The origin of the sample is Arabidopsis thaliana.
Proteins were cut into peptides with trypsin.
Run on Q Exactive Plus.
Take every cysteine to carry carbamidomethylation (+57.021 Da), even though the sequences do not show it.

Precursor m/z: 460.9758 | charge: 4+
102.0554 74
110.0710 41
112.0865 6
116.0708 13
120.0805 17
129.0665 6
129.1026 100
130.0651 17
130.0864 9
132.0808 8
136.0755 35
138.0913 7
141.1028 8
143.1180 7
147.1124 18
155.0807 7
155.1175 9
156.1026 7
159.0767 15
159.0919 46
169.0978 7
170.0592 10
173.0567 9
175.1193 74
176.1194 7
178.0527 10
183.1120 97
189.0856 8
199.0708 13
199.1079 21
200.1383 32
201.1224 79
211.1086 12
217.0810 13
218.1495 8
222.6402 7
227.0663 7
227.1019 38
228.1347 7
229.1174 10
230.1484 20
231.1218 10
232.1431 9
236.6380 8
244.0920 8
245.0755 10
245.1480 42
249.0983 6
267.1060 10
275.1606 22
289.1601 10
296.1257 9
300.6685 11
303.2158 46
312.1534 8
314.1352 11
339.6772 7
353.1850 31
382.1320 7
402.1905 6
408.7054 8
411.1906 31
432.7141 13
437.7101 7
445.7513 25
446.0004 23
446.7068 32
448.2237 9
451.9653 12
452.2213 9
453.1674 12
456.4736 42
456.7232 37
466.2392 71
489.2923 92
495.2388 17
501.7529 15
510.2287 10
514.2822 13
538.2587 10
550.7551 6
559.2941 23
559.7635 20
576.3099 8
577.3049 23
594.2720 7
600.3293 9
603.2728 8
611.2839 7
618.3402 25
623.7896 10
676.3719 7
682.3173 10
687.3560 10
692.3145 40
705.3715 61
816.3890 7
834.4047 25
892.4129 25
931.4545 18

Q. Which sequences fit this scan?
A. EVTKHEDAPESEWKR
Probability correct: 99%

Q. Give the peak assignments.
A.
  175.1193 y1
  303.2158 y2
  489.2923 y3
  245.1480 y3++
  618.3402 y4
  705.3715 y5
  353.1850 y5++
  834.4047 y6
  931.4545 y7
  466.2392 y7++
  501.7529 y8++
  623.7896 y10++
  692.3145 y11++
  538.2587 y13+++
  229.1174 b2
  199.1079 b5+++
  236.6380 y3-NH3++
  600.3293 y4-H2O
  300.6685 y4-H2O++
  687.3560 y5-H2O
  816.3890 y6-H2O
  408.7054 y6-H2O++
  550.7551 y9-NH3++
  211.1086 b2-H2O
  312.1534 b3-H2O
  577.3049 b5-H2O
  289.1601 b5-H2O++
  411.1906 b7-H2O++
  892.4129 b8-H2O
  446.7068 b8-H2O++
  495.2388 b9-H2O++
  559.7635 b10-H2O++
  603.2728 b11-H2O++
  102.0554 a1
  201.1224 a2
  456.4736 prec-H2O++++
  456.7232 prec-NH3++++
  141.1028 int AP-CO
  169.0978 int AP
  189.0856 int ES-CO
  199.0708 int ES-H2O
  217.0810 int ES
  227.0663 int ED-H2O
  227.1019 int PE
  230.1484 int TK
  245.0755 int ED
  249.0983 int HE-H2O
  267.1060 int HE
  296.1257 int PES-H2O
  314.1352 int PES
  382.1320 int HED
  510.2287 int KHED
  110.0710 immonium H
  112.0865 immonium R-NH3
  159.0919 immonium W

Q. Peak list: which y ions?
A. y1, y2, y3, y4, y5, y6, y7, y8, y10, y11 and y13.

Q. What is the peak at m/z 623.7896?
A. At m/z 623.7896 the ion is y10++, which denotes the last 10 residues (EDAPESEWKR), charge 2+.

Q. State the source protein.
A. Probable pectate lyase 18 (At4g24780, Q9C5M8), residues 335 to 349 (not unique: other genes encoding it, 2).